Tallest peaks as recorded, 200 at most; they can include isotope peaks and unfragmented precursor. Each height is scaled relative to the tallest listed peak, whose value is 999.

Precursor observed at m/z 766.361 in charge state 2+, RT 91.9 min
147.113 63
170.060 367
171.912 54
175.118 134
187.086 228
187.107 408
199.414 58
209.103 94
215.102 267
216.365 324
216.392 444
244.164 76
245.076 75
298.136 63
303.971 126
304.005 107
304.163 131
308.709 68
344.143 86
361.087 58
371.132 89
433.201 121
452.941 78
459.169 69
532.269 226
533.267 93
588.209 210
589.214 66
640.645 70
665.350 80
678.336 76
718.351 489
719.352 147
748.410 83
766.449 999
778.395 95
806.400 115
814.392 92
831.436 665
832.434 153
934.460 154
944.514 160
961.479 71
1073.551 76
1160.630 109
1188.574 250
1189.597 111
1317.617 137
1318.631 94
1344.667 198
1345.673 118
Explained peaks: y1 (175.118); y2 (304.163); y3 (433.201); y4 (532.269); y5 (718.351); y6 (831.436); y7 (944.514); y8 (1073.551); y9 (1188.574); y10 (1317.617); b2 (215.102); b3 (344.143); b4 (459.169); b5 (588.209); b7 (814.392); a2 (187.107); int(ED) (245.076); y4 M+1 (533.267); b5 M+1 (589.214); y5 M+1 (719.352); y6 M+1 (832.434); y10 M+1 (1318.631)
Leading candidate: DVEDEILWVEER
Probability: 90%
PTMs: none
Calculated mass: 1530.7202 Da
Explained intensity: 48%
Cleavages seen: 10 of 11
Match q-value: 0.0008
Species: Danio rerio
Order not shown by the fragments: D1-V2

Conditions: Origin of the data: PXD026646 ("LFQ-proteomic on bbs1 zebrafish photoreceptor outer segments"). Organism: Danio rerio. The sample: material: photoreceptor outer segments (retina); genotype: bbs1 knockout; time: adult, 5 months; extract: sucrose gradient enriched outer segments. Digestion of the proteins employed trypsin. Fragmentation: HCD; instrument: Q Exactive HF.